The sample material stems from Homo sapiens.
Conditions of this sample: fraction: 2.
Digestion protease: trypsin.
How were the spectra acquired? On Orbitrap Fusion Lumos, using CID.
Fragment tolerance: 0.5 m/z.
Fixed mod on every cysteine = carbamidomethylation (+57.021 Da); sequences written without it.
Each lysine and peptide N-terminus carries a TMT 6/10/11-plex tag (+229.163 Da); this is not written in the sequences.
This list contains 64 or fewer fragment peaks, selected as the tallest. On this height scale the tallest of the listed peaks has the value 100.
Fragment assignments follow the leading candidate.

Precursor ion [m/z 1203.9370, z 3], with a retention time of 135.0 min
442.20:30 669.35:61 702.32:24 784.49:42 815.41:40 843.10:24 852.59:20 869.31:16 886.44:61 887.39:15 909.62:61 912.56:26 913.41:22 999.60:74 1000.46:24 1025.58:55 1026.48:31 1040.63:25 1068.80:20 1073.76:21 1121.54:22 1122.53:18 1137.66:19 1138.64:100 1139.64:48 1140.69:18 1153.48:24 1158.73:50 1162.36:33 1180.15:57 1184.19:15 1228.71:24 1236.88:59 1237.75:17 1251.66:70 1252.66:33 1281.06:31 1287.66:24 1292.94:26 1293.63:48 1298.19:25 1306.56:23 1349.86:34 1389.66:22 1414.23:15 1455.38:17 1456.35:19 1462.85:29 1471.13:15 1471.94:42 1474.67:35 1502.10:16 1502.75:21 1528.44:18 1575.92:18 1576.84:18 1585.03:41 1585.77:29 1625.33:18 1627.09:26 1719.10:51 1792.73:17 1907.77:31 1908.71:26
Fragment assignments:
442.20,y4
669.35,y6 +NL
784.49,y7 +N[+0.9840]
912.56,y8 +Q
1025.58,y9 +L
1138.64,y10 +L
1251.66,y11 +L
909.62,y16²⁺
1040.63,y18²⁺ +FD
1162.36,y20²⁺ +WG
1306.56,y22²⁺ +CQ
702.32,b5
815.41,b6 +L
886.44,b7 +A
999.60,b8 +I
1287.66,b10 +CQ
1792.73,b14
1907.77,b15 +D
1180.15,b19²⁺
1236.88,b20²⁺ +L
1292.94,b21²⁺ +L
1349.86,b22²⁺ +L
1471.13,b24²⁺ +QN[+0.9840]
1528.44,b25²⁺ +N
1585.03,b26²⁺ +L
1121.54,y10-NH3
843.10,y15-H2O²⁺
1389.66,y24-NH3²⁺ or y24-H2O²⁺
1502.75,y13 or a12
1575.92,y28²⁺ or b26-H2O²⁺
887.39,b7 M+1
1000.46,b8 M+1
1026.48,y9 M+1
1122.53,y10-NH3 M+1
1139.64,y10 M+1
1252.66,y11 M+1
1908.71,b15 M+1
Sequence: ETGANLAICQWGFDDEANHLLLQN[+0.9840]NLPAVR, probability 95%
Mods: deamidation on N24
Chemical formula: C155[13C]4H246N43[15N]O50S
Monoisotopic mass: 3608.7885 Da
Cleavages seen: 16 of 29
Organism: Homo sapiens